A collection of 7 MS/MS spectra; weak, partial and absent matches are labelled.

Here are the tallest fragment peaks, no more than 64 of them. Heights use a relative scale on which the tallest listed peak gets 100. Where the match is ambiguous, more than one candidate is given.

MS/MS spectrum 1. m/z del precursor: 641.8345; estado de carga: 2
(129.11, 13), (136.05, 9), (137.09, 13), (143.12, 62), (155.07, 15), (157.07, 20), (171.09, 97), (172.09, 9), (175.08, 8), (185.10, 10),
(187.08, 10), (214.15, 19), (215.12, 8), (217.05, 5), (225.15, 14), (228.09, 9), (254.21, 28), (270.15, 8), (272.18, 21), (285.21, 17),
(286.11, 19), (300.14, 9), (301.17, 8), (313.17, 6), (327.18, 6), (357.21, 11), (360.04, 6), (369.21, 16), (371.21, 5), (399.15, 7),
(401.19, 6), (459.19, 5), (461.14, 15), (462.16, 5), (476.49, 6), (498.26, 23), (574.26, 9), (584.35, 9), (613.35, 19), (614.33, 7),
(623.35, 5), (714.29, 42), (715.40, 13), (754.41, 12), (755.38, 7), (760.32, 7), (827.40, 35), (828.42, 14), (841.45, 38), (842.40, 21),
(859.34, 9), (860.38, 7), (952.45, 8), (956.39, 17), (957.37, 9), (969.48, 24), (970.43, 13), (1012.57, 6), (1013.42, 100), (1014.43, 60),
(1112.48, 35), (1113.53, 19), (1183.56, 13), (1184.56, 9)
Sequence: VAVGELTDEDVK(+8)
Confidence in the match: secure
Competing matches: -
Chemical formula: C48[13C]6H91N11[15N]2O22
Theoretical neutral mass: 1281.6544 Da
Precursor error: +0.1 ppm
Protein match: DNA replication licensing factor MCM2 (MCM2, P49736)
Protein positions: 451-462
Taxon: Homo sapiens
Neutral mass: 1281.654 Da
Ions assigned:
(129.11, 13) ?, (136.05, 9) ?, (137.09, 13) y1-H2O, (143.12, 62) a2, (155.07, 15) y1, (157.07, 20) ?, (171.09, 97) b2, (172.09, 9) ?, (175.08, 8) ?, (185.10, 10) ?,
(187.08, 10) ?, (214.15, 19) ?, (215.12, 8) ?, (217.05, 5) ?, (225.15, 14) ?, (228.09, 9) ?, (254.21, 28) y2, (270.15, 8) b3, (272.18, 21) ?, (285.21, 17) ?,
(286.11, 19) ?, (300.14, 9) ?, (301.17, 8) ?, (313.17, 6) ?, (327.18, 6) b4, (357.21, 11) ?, (360.04, 6) ?, (369.21, 16) y3, (371.21, 5) ?, (399.15, 7) ?,
(401.19, 6) ?, (459.19, 5) ?, (461.14, 15) ?, (462.16, 5) ?, (476.49, 6) ?, (498.26, 23) y4, (574.26, 9) ?, (584.35, 9) ?, (613.35, 19) y5, (614.33, 7) y5 isotope,
(623.35, 5) ?, (714.29, 42) y6, (715.40, 13) y6 isotope, (754.41, 12) ?, (755.38, 7) ?, (760.32, 7) ?, (827.40, 35) y7, (828.42, 14) y7 isotope, (841.45, 38) ?, (842.40, 21) ?,
(859.34, 9) ?, (860.38, 7) ?, (952.45, 8) ?, (956.39, 17) y8, (957.37, 9) y8 isotope, (969.48, 24) ?, (970.43, 13) ?, (1012.57, 6) ?, (1013.42, 100) y9, (1014.43, 60) y9 isotope,
(1112.48, 35) y10, (1113.53, 19) y10 isotope, (1183.56, 13) y11, (1184.56, 9) y11 isotope

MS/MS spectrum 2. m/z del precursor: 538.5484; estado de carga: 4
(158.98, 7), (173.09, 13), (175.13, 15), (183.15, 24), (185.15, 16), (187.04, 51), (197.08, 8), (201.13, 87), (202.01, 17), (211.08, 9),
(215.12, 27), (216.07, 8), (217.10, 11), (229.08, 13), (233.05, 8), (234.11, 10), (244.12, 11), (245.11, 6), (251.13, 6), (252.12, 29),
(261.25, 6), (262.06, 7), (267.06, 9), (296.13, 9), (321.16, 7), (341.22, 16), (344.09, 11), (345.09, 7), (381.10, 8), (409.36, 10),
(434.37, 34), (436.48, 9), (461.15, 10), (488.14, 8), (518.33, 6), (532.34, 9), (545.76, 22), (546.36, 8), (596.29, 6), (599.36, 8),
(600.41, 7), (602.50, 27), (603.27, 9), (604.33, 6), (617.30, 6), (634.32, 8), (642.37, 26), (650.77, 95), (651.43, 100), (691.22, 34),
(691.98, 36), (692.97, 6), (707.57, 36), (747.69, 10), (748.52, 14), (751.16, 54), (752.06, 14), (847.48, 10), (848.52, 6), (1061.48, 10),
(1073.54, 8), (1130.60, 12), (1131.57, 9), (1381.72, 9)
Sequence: DLDVITIPSK(+8)DVVMVHEPK(+8)
Confidence in the match: secure
Competing matches: -
Chemical formula: C83[13C]12H159N19[15N]4O30S
Theoretical neutral mass: 2150.1628 Da
Precursor error: +0.8 ppm
Protein match: Kinesin-like protein KIF2A (KIF2A, O00139)
Protein positions: 242-260
Taxon: Homo sapiens
Neutral mass: 2150.164 Da
Ions assigned:
(158.98, 7) ?, (173.09, 13) ?, (175.13, 15) ?, (183.15, 24) ?, (185.15, 16) ?, (187.04, 51) ?, (197.08, 8) ?, (201.13, 87) a2, (202.01, 17) ?, (211.08, 9) b2-H2O,
(215.12, 27) ?, (216.07, 8) ?, (217.10, 11) ?, (229.08, 13) b2, (233.05, 8) ?, (234.11, 10) y2-H2O, (244.12, 11) ?, (245.11, 6) ?, (251.13, 6) ?, (252.12, 29) y2,
(261.25, 6) ?, (262.06, 7) ?, (267.06, 9) ?, (296.13, 9) ?, (321.16, 7) ?, (341.22, 16) ?, (344.09, 11) b3, (345.09, 7) ?, (381.10, 8) y3, (409.36, 10) ?,
(434.37, 34) b8++, (436.48, 9) ?, (461.15, 10) ?, (488.14, 8) ?, (518.33, 6) y4, (532.34, 9) ?, (545.76, 22) b10++, (546.36, 8) ?, (596.29, 6) ?, (599.36, 8) ?,
(600.41, 7) ?, (602.50, 27) ?, (603.27, 9) ?, (604.33, 6) ?, (617.30, 6) y5, (634.32, 8) ?, (642.37, 26) ?, (650.77, 95) ?, (651.43, 100) ?, (691.22, 34) y12++,
(691.98, 36) ?, (692.97, 6) ?, (707.57, 36) ?, (747.69, 10) y13++, (748.52, 14) ?, (751.16, 54) ?, (752.06, 14) ?, (847.48, 10) y7, (848.52, 6) y7 isotope, (1061.48, 10) y9,
(1073.54, 8) ?, (1130.60, 12) ?, (1131.57, 9) ?, (1381.72, 9) y12

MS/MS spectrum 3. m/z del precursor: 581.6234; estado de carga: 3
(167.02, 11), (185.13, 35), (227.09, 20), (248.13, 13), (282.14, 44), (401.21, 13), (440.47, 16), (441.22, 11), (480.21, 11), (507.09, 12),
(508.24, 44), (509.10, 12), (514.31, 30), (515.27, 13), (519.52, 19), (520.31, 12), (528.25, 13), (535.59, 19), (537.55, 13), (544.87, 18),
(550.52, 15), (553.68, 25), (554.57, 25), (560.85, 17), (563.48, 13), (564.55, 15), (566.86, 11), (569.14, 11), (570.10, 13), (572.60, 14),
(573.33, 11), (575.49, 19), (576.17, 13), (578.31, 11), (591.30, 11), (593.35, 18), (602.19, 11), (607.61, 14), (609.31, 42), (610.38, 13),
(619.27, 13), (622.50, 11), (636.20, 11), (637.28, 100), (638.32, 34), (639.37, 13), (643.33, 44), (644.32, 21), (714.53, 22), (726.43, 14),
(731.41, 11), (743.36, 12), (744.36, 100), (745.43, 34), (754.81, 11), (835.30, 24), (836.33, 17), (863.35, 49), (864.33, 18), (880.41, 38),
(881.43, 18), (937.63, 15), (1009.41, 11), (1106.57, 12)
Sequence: R(+10)DPEEPEK(+8)TELSER(+10)
Confidence in the match: secure
Competing matches: -
Chemical formula: C52[13C]18H115N11[15N]10O29
Theoretical neutral mass: 1741.8477 Da
Precursor error: +0.4 ppm
Protein match: Peptidylprolyl isomerase domain and WD repeat-containing protein 1 (PPWD1, Q96BP3)
Protein positions: 17-30
Taxon: Homo sapiens
Neutral mass: 1741.848 Da
Ions assigned:
(167.02, 11) ?, (185.13, 35) y1, (227.09, 20) ?, (248.13, 13) ?, (282.14, 44) b2, (401.21, 13) y3, (440.47, 16) ?, (441.22, 11) ?, (480.21, 11) a4, (507.09, 12) ?,
(508.24, 44) b4, (509.10, 12) b4 isotope, (514.31, 30) y4, (515.27, 13) y4 isotope, (519.52, 19) ?, (520.31, 12) ?, (528.25, 13) ?, (535.59, 19) ?, (537.55, 13) ?, (544.87, 18) ?,
(550.52, 15) ?, (553.68, 25) ?, (554.57, 25) ?, (560.85, 17) ?, (563.48, 13) ?, (564.55, 15) ?, (566.86, 11) ?, (569.14, 11) ?, (570.10, 13) ?, (572.60, 14) ?,
(573.33, 11) ?, (575.49, 19) ?, (576.17, 13) ?, (578.31, 11) ?, (591.30, 11) ?, (593.35, 18) ?, (602.19, 11) ?, (607.61, 14) ?, (609.31, 42) a5 or y10-H2O++, (610.38, 13) ?,
(619.27, 13) b5-H2O, (622.50, 11) ?, (636.20, 11) ?, (637.28, 100) b5, (638.32, 34) b5 isotope, (639.37, 13) ?, (643.33, 44) y5, (644.32, 21) y5 isotope, (714.53, 22) ?, (726.43, 14) ?,
(731.41, 11) y12++, (743.36, 12) ?, (744.36, 100) y6, (745.43, 34) y6 isotope, (754.81, 11) ?, (835.30, 24) ?, (836.33, 17) ?, (863.35, 49) b7, (864.33, 18) b7 isotope, (880.41, 38) y7,
(881.43, 18) y7 isotope, (937.63, 15) ?, (1009.41, 11) ?, (1106.57, 12) y9

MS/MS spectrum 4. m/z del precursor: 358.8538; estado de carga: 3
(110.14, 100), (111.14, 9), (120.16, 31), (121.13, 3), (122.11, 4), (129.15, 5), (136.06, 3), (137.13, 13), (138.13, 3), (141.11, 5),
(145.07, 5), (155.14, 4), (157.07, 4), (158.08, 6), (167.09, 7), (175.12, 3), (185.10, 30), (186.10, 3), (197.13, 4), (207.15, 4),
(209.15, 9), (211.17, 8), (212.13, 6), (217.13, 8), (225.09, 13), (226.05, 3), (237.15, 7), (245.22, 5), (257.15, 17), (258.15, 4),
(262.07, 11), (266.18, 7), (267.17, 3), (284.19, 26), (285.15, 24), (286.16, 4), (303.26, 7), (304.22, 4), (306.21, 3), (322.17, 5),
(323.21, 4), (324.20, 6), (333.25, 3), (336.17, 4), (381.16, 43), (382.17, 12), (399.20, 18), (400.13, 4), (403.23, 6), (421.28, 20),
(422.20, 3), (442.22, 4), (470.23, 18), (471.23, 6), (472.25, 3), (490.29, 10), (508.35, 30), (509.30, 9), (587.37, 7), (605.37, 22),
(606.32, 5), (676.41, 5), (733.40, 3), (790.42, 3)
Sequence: HFNAPSHVR(+10)
Confidence in the match: secure
Competing matches: -
Chemical formula: C41[13C]6H69N13[15N]4O12
Theoretical neutral mass: 1073.5394 Da
Precursor error: +0.1 ppm
Protein match: Ribosomal protein uL24-like (RPL26L1, Q9UNX3)
Protein positions: 18-26
Taxon: Homo sapiens
Neutral mass: 1073.540 Da
Ions assigned:
(110.14, 100) immonium H, (111.14, 9) ?, (120.16, 31) immonium F, (121.13, 3) ?, (122.11, 4) ?, (129.15, 5) ?, (136.06, 3) ?, (137.13, 13) ?, (138.13, 3) ?, (141.11, 5) ?,
(145.07, 5) ?, (155.14, 4) ?, (157.07, 4) ?, (158.08, 6) ?, (167.09, 7) y1-H2O, (175.12, 3) ?, (185.10, 30) y1, (186.10, 3) ?, (197.13, 4) ?, (207.15, 4) ?,
(209.15, 9) ?, (211.17, 8) ?, (212.13, 6) ?, (217.13, 8) ?, (225.09, 13) ?, (226.05, 3) ?, (237.15, 7) ?, (245.22, 5) ?, (257.15, 17) a2, (258.15, 4) ?,
(262.07, 11) ?, (266.18, 7) y2-H2O, (267.17, 3) ?, (284.19, 26) y2, (285.15, 24) ?, (286.16, 4) ?, (303.26, 7) y5++, (304.22, 4) ?, (306.21, 3) ?, (322.17, 5) ?,
(323.21, 4) ?, (324.20, 6) ?, (333.25, 3) ?, (336.17, 4) ?, (381.16, 43) b3-H2O, (382.17, 12) ?, (399.20, 18) b3, (400.13, 4) b3 isotope, (403.23, 6) y3-H2O, (421.28, 20) y3,
(422.20, 3) y3 isotope, (442.22, 4) ?, (470.23, 18) b4, (471.23, 6) b4 isotope, (472.25, 3) ?, (490.29, 10) y4-H2O, (508.35, 30) y4, (509.30, 9) y4 isotope, (587.37, 7) ?, (605.37, 22) y5,
(606.32, 5) y5 isotope, (676.41, 5) y6, (733.40, 3) ?, (790.42, 3) y7

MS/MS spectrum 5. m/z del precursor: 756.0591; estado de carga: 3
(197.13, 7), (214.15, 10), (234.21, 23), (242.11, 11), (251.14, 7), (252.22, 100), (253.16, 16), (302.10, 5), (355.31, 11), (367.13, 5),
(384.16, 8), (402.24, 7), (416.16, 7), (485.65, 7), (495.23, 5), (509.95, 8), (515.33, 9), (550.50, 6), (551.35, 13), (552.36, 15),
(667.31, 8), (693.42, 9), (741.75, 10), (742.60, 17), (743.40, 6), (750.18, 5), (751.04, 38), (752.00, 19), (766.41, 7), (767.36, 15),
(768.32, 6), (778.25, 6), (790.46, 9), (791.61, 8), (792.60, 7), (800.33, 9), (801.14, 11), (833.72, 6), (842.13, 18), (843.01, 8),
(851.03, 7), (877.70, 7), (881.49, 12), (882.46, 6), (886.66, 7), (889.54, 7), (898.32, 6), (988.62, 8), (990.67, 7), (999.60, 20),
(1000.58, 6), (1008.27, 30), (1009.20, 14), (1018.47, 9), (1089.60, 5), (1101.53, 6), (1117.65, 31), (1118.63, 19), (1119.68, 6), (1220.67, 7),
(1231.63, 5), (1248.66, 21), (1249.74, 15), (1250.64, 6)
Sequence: QLVAR(+10)PDVVEMHDVTAQDPK(+8)
Confidence in the match: secure
Competing matches: -
Chemical formula: C84[13C]12H158N22[15N]6O32S
Theoretical neutral mass: 2265.1542 Da
Precursor error: +0.5 ppm
Protein match: Splicing factor 3B subunit 2 (SF3B2, Q13435)
Protein positions: 467-486
Taxon: Homo sapiens
Neutral mass: 2265.155 Da
Ions assigned:
(197.13, 7) ?, (214.15, 10) a2, (234.21, 23) y2-H2O, (242.11, 11) b2, (251.14, 7) ?, (252.22, 100) y2, (253.16, 16) ?, (302.10, 5) ?, (355.31, 11) ?, (367.13, 5) y3,
(384.16, 8) y10+++ or y7++, (402.24, 7) ?, (416.16, 7) ?, (485.65, 7) ?, (495.23, 5) y4, (509.95, 8) y9++, (515.33, 9) ?, (550.50, 6) ?, (551.35, 13) ?, (552.36, 15) ?,
(667.31, 8) y6, (693.42, 9) b12++, (741.75, 10) ?, (742.60, 17) ?, (743.40, 6) ?, (750.18, 5) ?, (751.04, 38) b13++, (752.00, 19) ?, (766.41, 7) y7, (767.36, 15) ?,
(768.32, 6) ?, (778.25, 6) ?, (790.46, 9) b7, (791.61, 8) ?, (792.60, 7) ?, (800.33, 9) b14++, (801.14, 11) ?, (833.72, 6) ?, (842.13, 18) b15-H2O++, (843.01, 8) ?,
(851.03, 7) b15++, (877.70, 7) ?, (881.49, 12) y8, (882.46, 6) y8 isotope, (886.66, 7) b16++, (889.54, 7) b8, (898.32, 6) ?, (988.62, 8) b9, (990.67, 7) ?, (999.60, 20) ?,
(1000.58, 6) ?, (1008.27, 30) b18++, (1009.20, 14) ?, (1018.47, 9) y9, (1089.60, 5) ?, (1101.53, 6) ?, (1117.65, 31) b10, (1118.63, 19) b10 isotope, (1119.68, 6) ?, (1220.67, 7) ?,
(1231.63, 5) b11-NH3, (1248.66, 21) b11, (1249.74, 15) b11 isotope, (1250.64, 6) ?

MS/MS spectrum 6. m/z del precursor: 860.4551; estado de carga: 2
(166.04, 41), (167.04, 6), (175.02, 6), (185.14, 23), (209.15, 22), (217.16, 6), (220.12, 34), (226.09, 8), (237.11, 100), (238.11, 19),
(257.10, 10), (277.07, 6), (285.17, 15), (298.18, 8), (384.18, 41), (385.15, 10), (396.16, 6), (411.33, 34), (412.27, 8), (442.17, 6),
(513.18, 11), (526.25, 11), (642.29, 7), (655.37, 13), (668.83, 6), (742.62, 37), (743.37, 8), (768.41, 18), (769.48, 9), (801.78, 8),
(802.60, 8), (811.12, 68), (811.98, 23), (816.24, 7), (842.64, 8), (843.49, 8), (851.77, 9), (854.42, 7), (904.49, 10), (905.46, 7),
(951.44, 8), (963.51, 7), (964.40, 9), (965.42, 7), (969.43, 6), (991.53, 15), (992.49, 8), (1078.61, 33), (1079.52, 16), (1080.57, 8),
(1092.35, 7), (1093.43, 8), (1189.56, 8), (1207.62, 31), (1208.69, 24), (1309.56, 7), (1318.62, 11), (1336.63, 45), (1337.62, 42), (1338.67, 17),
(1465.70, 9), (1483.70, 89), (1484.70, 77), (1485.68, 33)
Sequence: VHFEESSK(+8)LEDLLR(+10)
Confidence in the match: secure
Competing matches: -
Chemical formula: C63[13C]12H120N14[15N]6O25
Theoretical neutral mass: 1718.8958 Da
Precursor error: -0.1 ppm
Protein match: X-ray repair cross-complementing protein 6 (XRCC6, P12956)
Protein positions: 231-244
Taxon: Homo sapiens
Neutral mass: 1718.896 Da
Ions assigned:
(166.04, 41) ?, (167.04, 6) ?, (175.02, 6) ?, (185.14, 23) y1, (209.15, 22) a2, (217.16, 6) ?, (220.12, 34) ?, (226.09, 8) ?, (237.11, 100) b2, (238.11, 19) ?,
(257.10, 10) ?, (277.07, 6) ?, (285.17, 15) ?, (298.18, 8) y2, (384.18, 41) b3, (385.15, 10) b3 isotope, (396.16, 6) ?, (411.33, 34) y3, (412.27, 8) y3 isotope, (442.17, 6) ?,
(513.18, 11) b4, (526.25, 11) y4, (642.29, 7) b5, (655.37, 13) y5, (668.83, 6) y11++, (742.62, 37) y12++, (743.37, 8) ?, (768.41, 18) y6, (769.48, 9) y6 isotope, (801.78, 8) ?,
(802.60, 8) ?, (811.12, 68) y13++, (811.98, 23) ?, (816.24, 7) b7, (842.64, 8) ?, (843.49, 8) ?, (851.77, 9) ?, (854.42, 7) ?, (904.49, 10) y7, (905.46, 7) y7 isotope,
(951.44, 8) ?, (963.51, 7) ?, (964.40, 9) ?, (965.42, 7) ?, (969.43, 6) ?, (991.53, 15) y8, (992.49, 8) y8 isotope, (1078.61, 33) y9, (1079.52, 16) y9 isotope, (1080.57, 8) ?,
(1092.35, 7) ?, (1093.43, 8) ?, (1189.56, 8) y10-H2O, (1207.62, 31) y10, (1208.69, 24) y10 isotope, (1309.56, 7) b11, (1318.62, 11) y11-H2O, (1336.63, 45) y11, (1337.62, 42) y11 isotope, (1338.67, 17) ?,
(1465.70, 9) y12-H2O, (1483.70, 89) y12, (1484.70, 77) y12 isotope, (1485.68, 33) ?

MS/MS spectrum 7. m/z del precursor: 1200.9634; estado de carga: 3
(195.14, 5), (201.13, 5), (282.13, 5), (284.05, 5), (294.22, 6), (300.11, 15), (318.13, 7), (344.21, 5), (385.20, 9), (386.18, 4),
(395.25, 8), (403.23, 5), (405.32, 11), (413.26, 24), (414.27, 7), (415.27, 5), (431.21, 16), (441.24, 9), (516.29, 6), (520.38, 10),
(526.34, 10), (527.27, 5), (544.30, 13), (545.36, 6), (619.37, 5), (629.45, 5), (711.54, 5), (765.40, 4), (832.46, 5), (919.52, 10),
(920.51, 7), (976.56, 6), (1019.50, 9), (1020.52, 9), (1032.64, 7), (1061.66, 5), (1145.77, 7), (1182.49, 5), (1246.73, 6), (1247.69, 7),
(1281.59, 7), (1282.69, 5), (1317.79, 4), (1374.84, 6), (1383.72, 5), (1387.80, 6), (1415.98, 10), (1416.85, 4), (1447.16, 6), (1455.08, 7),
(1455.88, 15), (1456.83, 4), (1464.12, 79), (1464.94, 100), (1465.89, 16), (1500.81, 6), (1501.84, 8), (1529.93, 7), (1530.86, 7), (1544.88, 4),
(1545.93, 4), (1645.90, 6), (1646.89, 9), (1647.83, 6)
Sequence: none found
Neutral mass: 3599.868 Da

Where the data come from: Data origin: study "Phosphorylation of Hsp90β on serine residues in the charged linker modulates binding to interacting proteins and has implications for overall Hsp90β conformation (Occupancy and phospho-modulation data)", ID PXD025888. Sampled organism(s): Homo sapiens. Mass spectrometer used: Orbitrap Fusion. Low-resolution MS/MS; allow 0.5 m/z on fragment masses.